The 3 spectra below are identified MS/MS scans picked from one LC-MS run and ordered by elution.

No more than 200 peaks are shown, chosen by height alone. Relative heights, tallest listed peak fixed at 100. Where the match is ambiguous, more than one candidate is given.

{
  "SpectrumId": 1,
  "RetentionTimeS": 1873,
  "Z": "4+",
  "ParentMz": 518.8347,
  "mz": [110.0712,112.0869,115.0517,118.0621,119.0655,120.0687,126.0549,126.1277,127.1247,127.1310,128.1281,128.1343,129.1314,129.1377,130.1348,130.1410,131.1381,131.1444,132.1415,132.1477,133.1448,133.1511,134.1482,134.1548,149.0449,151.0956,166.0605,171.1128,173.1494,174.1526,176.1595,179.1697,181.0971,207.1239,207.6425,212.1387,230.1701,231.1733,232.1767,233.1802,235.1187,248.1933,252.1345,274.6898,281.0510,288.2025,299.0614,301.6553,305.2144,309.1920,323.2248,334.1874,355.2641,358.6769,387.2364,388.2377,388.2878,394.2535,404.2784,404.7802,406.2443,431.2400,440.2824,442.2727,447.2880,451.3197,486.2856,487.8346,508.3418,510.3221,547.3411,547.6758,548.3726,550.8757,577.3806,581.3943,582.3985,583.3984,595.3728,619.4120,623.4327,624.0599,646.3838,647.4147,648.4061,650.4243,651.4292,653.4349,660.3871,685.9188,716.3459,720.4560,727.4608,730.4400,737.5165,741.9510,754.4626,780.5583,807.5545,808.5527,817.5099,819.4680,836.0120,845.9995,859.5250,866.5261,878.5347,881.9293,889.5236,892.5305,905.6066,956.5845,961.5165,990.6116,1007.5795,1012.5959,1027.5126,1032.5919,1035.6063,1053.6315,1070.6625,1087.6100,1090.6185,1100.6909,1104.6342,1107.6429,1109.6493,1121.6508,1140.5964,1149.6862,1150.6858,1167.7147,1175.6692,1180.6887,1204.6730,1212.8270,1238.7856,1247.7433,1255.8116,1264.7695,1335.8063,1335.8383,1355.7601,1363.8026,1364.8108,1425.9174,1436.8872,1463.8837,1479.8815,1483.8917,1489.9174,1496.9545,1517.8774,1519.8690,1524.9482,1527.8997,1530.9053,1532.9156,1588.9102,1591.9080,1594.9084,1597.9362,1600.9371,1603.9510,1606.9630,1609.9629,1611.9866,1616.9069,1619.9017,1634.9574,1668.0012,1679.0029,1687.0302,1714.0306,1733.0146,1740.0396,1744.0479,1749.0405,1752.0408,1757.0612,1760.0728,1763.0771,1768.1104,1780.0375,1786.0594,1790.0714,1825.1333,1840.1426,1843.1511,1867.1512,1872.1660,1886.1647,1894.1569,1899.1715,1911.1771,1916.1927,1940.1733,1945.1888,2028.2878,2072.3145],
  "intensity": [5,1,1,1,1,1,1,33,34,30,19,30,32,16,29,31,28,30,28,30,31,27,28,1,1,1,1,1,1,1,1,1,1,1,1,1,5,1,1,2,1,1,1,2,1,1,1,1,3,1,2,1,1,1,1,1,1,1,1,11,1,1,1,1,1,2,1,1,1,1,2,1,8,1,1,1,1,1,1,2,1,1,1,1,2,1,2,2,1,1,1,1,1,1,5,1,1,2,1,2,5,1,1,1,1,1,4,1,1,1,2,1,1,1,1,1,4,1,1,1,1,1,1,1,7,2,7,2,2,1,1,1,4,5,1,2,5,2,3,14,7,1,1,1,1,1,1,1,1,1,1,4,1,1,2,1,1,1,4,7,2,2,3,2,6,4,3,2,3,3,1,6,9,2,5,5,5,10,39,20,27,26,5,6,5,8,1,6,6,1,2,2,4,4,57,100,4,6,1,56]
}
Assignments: 451.3197 y1+; 548.3726 y2+; 274.6898 y2++; 619.4120 y3+; 720.4560 y4+; 817.5099 y5+; 1070.6625 y7+; 1167.7147 y8+; 1264.7695 y9+; 1335.8063 y10+; 737.5165 b1+; 808.5527 b2+; 404.7802 b2++; 905.6066 b3+; 1255.8116 b6+; 727.4608 b8++; 1524.9482 b9+; 956.5845 y6-NH3+; 1053.6315 y7-NH3+; 1247.7433 y9-NH3+; 1238.7856 b6-NH3+; 1335.8383 b7-NH3+; 1436.8872 b8-NH3+; 754.4626 b9-NH3++; 780.5583 a2+; 1496.9545 a9+; 2072.3145 precursor+; 112.0869 imm R-NH3; 305.2144 whole tag; 126.1277 reporter ion; 127.1247 reporter ion; 127.1310 reporter ion; 128.1281 reporter ion; 128.1343 reporter ion; 129.1314 reporter ion; 129.1377 reporter ion; 130.1348 reporter ion; 130.1410 reporter ion; 131.1381 reporter ion; 131.1444 reporter ion; 132.1415 reporter ion; 132.1477 reporter ion; 133.1448 reporter ion; 133.1511 reporter ion; 134.1482 reporter ion; 134.1548 reporter ion
Candidate peptides:
1. [TMTpro]-K[TMTpro]APPPRPTAPK[TMTpro]	good, 85%
Modified residues: a TMTpro tag on the N-terminus, a TMTpro tag on K1 and a TMTpro tag on K11
Molecular formula: C77[13C]21H165N19[15N]6O22
Share of listed intensity explained: 53%
Backbone bonds with an ion: 9 of 10
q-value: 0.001
Organism: Rattus norvegicus
Neutral mass: 2071.310 Da

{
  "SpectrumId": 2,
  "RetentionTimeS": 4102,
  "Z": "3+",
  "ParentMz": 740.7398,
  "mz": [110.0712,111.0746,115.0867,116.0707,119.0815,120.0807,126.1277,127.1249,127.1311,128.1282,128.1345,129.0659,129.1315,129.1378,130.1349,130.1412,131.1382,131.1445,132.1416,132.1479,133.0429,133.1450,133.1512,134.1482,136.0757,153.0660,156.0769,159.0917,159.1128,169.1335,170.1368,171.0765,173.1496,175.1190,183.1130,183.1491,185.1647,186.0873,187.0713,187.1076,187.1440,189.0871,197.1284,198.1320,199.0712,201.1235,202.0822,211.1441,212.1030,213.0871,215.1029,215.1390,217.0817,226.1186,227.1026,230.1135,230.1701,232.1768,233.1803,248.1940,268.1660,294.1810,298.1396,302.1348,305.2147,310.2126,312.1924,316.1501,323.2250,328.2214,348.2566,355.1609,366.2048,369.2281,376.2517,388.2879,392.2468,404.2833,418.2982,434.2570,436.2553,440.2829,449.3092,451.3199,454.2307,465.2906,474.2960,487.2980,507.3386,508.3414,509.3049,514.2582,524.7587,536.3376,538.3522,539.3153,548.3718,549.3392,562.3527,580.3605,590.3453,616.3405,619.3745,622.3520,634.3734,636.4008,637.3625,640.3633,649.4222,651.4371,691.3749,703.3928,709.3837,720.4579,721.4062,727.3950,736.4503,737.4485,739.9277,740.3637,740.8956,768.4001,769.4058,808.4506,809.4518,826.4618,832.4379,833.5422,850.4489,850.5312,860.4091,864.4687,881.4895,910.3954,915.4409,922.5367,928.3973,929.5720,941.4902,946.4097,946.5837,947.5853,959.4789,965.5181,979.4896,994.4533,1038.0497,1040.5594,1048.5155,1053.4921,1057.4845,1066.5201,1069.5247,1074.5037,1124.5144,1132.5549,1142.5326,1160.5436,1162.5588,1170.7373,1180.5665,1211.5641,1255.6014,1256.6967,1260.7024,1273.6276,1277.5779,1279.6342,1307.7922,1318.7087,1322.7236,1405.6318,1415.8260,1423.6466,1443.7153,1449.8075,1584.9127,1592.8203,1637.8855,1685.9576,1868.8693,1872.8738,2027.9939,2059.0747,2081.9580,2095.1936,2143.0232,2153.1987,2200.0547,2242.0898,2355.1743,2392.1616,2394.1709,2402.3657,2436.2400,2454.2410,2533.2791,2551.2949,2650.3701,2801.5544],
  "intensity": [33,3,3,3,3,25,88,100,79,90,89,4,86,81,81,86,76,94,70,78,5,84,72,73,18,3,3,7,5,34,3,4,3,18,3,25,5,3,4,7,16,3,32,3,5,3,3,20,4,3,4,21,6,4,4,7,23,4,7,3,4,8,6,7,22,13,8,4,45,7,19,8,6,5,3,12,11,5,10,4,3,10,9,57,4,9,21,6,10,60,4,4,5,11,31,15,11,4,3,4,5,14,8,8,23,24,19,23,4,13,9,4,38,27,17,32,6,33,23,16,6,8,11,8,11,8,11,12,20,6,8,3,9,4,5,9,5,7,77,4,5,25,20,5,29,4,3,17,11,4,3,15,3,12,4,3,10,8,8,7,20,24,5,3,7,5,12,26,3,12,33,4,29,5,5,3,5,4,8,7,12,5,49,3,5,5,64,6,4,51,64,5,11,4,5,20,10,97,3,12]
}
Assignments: 451.3199 y1+; 508.3414 y2+; 636.4008 y3+; 737.4485 y4+; 369.2281 y4++; 850.5312 y5+; 947.5853 y6+; 474.2960 y6++; 215.1390 b2+; 328.2214 b3+; 915.4409 b10+; 1160.5436 b13+; 1273.6276 b14+; 619.3745 y3-NH3+; 929.5720 y6-H2O+; 465.2906 y6-H2O++; 197.1284 b2-H2O+; 310.2126 b3-H2O+; 1142.5326 b13-H2O+; 187.1440 a2+; 1132.5549 a13+; 268.1660 int GLP; 294.1810 int PLT-H2O; 312.1924 int PLT; 305.2147 whole tag; 126.1277 reporter ion; 127.1249 reporter ion; 127.1311 reporter ion; 128.1282 reporter ion; 128.1345 reporter ion; 129.1315 reporter ion; 129.1378 reporter ion; 130.1349 reporter ion; 130.1412 reporter ion; 131.1382 reporter ion; 131.1445 reporter ion; 132.1416 reporter ion; 132.1479 reporter ion; 133.1450 reporter ion; 133.1512 reporter ion; 134.1482 reporter ion; 198.1320 b2-H2O+ isotope
Candidate peptides:
1. TLLTGEGGGESTGLPLTQGK[TMTpro]	good, 90%
Modified residues: a TMTpro tag on K20
Molecular formula: C89[13C]7H163N23[15N]2O34
Share of listed intensity explained: 48%
Backbone bonds with an ion: 10 of 19
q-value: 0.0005
Organism: Rattus norvegicus
Neutral mass: 2219.198 Da

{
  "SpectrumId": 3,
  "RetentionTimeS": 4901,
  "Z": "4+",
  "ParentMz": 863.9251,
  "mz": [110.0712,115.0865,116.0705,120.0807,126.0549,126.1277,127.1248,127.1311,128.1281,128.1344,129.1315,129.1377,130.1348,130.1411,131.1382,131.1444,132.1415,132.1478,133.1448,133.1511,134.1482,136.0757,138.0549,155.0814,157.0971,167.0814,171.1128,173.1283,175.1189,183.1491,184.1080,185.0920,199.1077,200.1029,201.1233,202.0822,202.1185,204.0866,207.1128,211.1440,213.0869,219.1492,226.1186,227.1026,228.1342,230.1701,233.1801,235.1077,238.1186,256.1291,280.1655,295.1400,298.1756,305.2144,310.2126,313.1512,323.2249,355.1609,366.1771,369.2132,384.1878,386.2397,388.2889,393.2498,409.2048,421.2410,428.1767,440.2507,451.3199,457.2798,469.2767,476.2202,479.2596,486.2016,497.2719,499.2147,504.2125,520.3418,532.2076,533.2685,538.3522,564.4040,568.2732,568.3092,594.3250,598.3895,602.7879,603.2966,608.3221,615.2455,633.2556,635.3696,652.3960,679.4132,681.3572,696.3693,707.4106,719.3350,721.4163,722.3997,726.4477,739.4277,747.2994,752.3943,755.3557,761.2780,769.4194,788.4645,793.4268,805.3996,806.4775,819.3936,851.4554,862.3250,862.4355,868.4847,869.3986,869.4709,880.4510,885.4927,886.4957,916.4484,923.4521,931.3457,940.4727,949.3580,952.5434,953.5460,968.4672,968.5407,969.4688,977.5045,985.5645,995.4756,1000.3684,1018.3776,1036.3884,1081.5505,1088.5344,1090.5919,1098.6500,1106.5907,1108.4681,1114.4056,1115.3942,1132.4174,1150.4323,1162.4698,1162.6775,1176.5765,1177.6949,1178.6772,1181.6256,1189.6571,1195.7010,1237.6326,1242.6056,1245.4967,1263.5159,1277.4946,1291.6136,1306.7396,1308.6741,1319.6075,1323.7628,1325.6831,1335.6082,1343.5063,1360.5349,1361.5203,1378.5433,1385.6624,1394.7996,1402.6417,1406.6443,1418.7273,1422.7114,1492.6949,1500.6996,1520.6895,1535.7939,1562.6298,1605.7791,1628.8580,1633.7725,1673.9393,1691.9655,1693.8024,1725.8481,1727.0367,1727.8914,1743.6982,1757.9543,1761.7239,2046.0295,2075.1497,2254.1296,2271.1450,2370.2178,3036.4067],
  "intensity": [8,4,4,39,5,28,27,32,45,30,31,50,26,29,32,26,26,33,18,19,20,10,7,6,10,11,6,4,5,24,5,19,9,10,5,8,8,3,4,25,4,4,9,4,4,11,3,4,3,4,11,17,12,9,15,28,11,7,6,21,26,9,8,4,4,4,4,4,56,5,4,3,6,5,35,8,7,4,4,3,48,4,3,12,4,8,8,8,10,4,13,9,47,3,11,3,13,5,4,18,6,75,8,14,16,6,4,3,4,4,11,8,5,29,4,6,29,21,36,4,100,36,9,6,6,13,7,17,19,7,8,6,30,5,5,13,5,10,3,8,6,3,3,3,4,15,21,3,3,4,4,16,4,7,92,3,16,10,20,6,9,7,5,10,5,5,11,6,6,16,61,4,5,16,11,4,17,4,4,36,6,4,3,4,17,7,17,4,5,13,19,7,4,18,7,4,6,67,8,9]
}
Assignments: 451.3199 y1+; 538.3522 y2+; 652.3960 y3+; 739.4277 y4+; 886.4957 y5+; 985.5645 y6+; 1098.6500 y7+; 1195.7010 y8+; 1323.7628 y9+; 1394.7996 y10+; 1691.9655 y13+; 2075.1497 y17+; 199.1077 b2+; 504.2125 b5+; 633.2556 b6+; 747.2994 b7+; 862.3250 b8+; 949.3580 b9+; 1036.3884 b10+; 1150.4323 b11+; 1263.5159 b12+; 1378.5433 b13+; 1562.6298 b15+; 1761.7239 b17+; 520.3418 y2-H2O+; 635.3696 y3-NH3+; 721.4163 y4-H2O+; 722.3997 y4-NH3+; 868.4847 y5-H2O+; 869.4709 y5-NH3+; 968.5407 y6-NH3+; 1177.6949 y8-H2O+; 1178.6772 y8-NH3+; 1306.7396 y9-NH3+; 355.1609 b4-H2O+; 486.2016 b5-H2O+; 615.2455 b6-H2O+; 931.3457 b9-H2O+; 1018.3776 b10-H2O+; 1132.4174 b11-H2O+; 1245.4967 b12-H2O+; 1360.5349 b13-H2O+; 1361.5203 b13-NH3+; 1743.6982 b17-H2O+; 171.1128 a2+; 476.2202 a5+; 157.0971 int PS-CO; 167.0814 int PS-H2O; 173.1283 int SL-CO; 183.1491 int PL-CO; 185.0920 int PS; 200.1029 int QA; 201.1233 int SL; 202.0822 int SN; 207.1128 int FS-CO; 211.1440 int PL; 213.0869 int DP; 226.1186 int QP; 228.1342 int NL; 235.1077 int FS; 238.1186 int APS-H2O; 256.1291 int APS; 280.1655 int PSL-H2O; 295.1400 int PSQ-H2O; 298.1756 int PSL; 310.2126 int PLV; 313.1512 int PSQ; 369.2132 int APSL; 384.1878 int PSQA; 428.1767 int DPSQ; 457.2798 int PLVF; 497.2719 int PSLAQ; 532.2076 int PSSME; 568.2732 int PSQAPS; 594.3250 int PSLAQP; 120.0807 imm F; 305.2144 whole tag; 126.1277 reporter ion; 127.1248 reporter ion; 127.1311 reporter ion; 128.1281 reporter ion; 128.1344 reporter ion; 129.1315 reporter ion; 129.1377 reporter ion; 130.1348 reporter ion; 130.1411 reporter ion; 131.1382 reporter ion; 131.1444 reporter ion; 132.1415 reporter ion; 132.1478 reporter ion; 133.1448 reporter ion; 133.1511 reporter ion; 134.1482 reporter ion
Candidate peptides:
1. TPSSMENDSSNLDPSQAPSLAQPLVFSNSK[TMTpro]	firm, 99%
Modified residues: a TMTpro tag on K30
Molecular formula: C140[13C]7H235N37[15N]2O54S
Share of listed intensity explained: 66%
Backbone bonds with an ion: 22 of 29
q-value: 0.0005
Organism: Rattus norvegicus
Neutral mass: 3451.671 Da

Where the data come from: The sample material stems from Rattus norvegicus. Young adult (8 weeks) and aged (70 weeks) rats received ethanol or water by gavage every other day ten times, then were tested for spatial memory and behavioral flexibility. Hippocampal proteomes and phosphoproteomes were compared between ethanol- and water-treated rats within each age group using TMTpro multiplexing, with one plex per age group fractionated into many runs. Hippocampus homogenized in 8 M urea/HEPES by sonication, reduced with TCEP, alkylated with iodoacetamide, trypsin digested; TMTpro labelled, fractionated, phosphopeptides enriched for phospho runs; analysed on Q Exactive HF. Conditions of this sample: material: hippocampus; time: young adult (8 weeks old at start); tmt mix: ethanol gavage and water gavage rats; fraction: 20. Proteolysis: trypsin. Data were collected on Q Exactive HF.